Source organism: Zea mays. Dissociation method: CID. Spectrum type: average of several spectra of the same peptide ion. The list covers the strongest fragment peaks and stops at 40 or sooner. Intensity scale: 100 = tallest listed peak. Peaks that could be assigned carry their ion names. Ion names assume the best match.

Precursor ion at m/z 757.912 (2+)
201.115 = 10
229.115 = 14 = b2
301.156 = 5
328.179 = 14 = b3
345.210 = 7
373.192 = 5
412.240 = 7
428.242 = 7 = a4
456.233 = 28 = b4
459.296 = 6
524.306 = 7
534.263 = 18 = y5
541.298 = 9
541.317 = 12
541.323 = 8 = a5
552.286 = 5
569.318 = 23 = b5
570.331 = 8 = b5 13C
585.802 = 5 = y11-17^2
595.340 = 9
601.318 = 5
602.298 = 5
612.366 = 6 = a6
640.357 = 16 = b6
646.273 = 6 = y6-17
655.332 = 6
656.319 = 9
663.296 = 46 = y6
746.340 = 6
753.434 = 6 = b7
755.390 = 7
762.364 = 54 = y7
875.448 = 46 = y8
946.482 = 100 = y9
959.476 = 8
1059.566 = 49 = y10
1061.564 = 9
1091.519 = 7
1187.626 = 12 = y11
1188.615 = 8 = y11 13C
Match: DLVQIALVESNSAR
Match probability: 99%
Mods: none
Molecular formula: C64H111N19O23
Stretches of unproven order: D1-L2, S10-R14